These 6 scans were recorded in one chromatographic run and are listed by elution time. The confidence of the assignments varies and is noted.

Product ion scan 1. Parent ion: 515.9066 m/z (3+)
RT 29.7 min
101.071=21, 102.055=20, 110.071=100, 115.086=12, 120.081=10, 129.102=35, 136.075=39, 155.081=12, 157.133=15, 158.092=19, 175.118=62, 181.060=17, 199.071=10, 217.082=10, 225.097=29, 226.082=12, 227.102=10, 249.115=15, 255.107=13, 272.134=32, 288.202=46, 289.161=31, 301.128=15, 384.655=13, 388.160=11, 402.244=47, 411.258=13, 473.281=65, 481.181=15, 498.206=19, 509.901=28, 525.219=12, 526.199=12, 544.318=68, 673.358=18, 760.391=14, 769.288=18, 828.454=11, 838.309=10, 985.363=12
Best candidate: none found

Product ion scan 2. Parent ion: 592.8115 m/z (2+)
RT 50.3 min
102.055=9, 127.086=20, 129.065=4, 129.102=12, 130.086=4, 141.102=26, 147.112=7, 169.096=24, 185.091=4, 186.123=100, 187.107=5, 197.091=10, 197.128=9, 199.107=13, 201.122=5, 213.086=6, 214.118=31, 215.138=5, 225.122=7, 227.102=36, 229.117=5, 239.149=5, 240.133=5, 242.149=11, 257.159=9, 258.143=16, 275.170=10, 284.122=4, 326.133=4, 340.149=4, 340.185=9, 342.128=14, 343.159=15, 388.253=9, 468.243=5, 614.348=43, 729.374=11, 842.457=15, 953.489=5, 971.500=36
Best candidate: NLDIDPKLQE (confidence 0.60); TRVM[Oxidation]EYIQK at M+1 (confidence 0.15)
Peaks accounted for (best match): 614.35 is y5, 343.16 is b3, 842.46 is y7, 729.37 is y6, 102.06 is imm(E), 326.13 is b3-17

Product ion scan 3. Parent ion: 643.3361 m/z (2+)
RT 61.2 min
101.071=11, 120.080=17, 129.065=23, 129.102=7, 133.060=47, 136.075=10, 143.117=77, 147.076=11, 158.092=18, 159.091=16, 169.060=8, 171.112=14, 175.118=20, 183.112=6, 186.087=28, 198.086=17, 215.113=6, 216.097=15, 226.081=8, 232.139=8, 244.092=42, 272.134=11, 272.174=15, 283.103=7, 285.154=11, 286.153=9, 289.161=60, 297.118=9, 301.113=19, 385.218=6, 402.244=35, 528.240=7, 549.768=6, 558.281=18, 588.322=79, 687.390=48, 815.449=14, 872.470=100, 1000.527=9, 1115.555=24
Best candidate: GIN[Deamidated]QGQVWIGGR (confidence 0.95)
Backbone bonds with an ion: 10 of 11
Peaks accounted for: 872.47 is y8, 588.32 is y5, 143.12 is a2, 289.16 is y3, 687.39 is y6, 244.09 is internal-N[Deamidated]Q, 402.24 is y4, 186.09 is internal-QG, 1115.56 is y10, 175.12 is y1, 301.11 is internal-N[Deamidated]QG, 158.09 is y1-17, 558.28 is y10(2+), 159.09 is imm(W), 216.10 is internal-N[Deamidated]Q-28, 815.45 is y7, 171.11 is b2, 285.15 is internal-GQV, 101.07 is imm(Q), 272.13 is y3-17, 286.15 is internal-VW, 1000.53 is y9, 232.14 is y2, 215.11 is y2-17, 549.77 is y10-17(2+), 385.22 is y4-17

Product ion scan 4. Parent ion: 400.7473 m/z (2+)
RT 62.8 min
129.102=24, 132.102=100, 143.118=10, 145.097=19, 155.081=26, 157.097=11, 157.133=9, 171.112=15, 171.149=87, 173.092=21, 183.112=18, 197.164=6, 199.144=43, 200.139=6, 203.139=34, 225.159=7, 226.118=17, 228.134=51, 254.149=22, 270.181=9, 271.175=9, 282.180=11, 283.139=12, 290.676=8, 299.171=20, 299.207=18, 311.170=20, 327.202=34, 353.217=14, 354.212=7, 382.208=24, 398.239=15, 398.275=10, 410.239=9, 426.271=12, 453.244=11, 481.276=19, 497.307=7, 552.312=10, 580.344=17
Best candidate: VVAGVATAL (confidence 0.99)
Backbone bonds with an ion: 7 of 8
Peaks accounted for: 132.10 is y1, 171.15 is a2, 228.13 is internal-VAG, 199.14 is b2, 203.14 is y2, 327.20 is b4, 155.08 is internal-AT-18, 129.10 is internal-GV-28, 173.09 is internal-AT, 299.17 is internal-AGVA, 145.10 is internal-AT-28, 299.21 is a4, 580.34 is b7-18, 171.11 is internal-VA, 426.27 is b5, 157.10 is internal-GV, 143.12 is internal-VA-28, 398.28 is a5, 270.18 is b3, 497.31 is b6

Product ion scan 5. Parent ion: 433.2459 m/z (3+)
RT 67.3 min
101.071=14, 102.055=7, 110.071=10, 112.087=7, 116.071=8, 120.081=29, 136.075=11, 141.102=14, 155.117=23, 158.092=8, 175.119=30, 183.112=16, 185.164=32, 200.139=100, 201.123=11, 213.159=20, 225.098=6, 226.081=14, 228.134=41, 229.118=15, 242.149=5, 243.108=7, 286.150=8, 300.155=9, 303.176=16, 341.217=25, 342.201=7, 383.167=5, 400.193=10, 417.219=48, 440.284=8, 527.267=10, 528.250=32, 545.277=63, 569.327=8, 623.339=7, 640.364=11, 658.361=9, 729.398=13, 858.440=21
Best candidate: NIIVEALQNQR (confidence 0.99)
Backbone bonds with an ion: 9 of 10
Peaks accounted for: 200.14 is a2, 545.28 is y4, 417.22 is y3, 228.13 is b2, 528.25 is y4-17, 185.16 is internal-IV-28, 175.12 is y1, 341.22 is b3, 858.44 is y7, 213.16 is internal-IV, 303.18 is y2, 229.12 is internal-VE, 101.07 is imm(Q), 729.40 is y6, 640.36 is b6, 201.12 is internal-VE-28, 527.27 is y4-18, 400.19 is y3-17, 658.36 is y5, 300.16 is internal-VEA, 286.15 is y2-17, 440.28 is b4, 569.33 is b5, 158.09 is y1-17, 102.06 is imm(E), 243.11 is internal-QN, 112.09 is imm(R-17), 623.34 is b6-17, 342.20 is internal-IVE, 242.15 is internal-LQ

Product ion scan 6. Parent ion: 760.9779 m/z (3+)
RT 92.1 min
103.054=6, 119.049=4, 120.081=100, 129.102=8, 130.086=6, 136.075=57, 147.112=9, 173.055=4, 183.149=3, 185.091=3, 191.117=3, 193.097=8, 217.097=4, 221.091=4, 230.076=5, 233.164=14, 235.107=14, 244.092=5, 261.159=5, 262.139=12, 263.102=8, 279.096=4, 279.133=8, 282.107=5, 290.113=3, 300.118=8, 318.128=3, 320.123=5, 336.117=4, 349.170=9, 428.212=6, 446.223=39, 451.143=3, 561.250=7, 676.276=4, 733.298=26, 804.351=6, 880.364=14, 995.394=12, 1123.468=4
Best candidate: FIGGDAGDAFDGYDFGDDPSDK (confidence 0.99)
Backbone bonds with an ion: 12 of 21
Peaks accounted for: 120.08 is imm(F), 136.08 is imm(Y), 446.22 is y4, 733.30 is y7, 233.16 is a2, 880.36 is y8, 235.11 is internal-FD-28, 995.39 is y9, 262.14 is y2, 349.17 is y3, 147.11 is y1, 300.12 is internal-DPS, 193.10 is internal-GY-28, 129.10 is y1-18, 263.10 is internal-FD, 561.25 is y5, 804.35 is b9, 428.21 is y4-18, 130.09 is y1-17, 244.09 is internal-GDA, 320.12 is internal-FDG, 230.08 is internal-GGD, 261.16 is b2, 282.11 is internal-DPS-18, 279.10 is internal-YD, 676.28 is y6, 173.06 is internal-GD, 221.09 is internal-GY, 336.12 is internal-DGY, 1123.47 is b12, 451.14 is internal-DGYD, 185.09 is internal-PS

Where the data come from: Peptides were generated by digestion with trypsin. The instrument was Q Exactive, and the fragmentation method was HCD.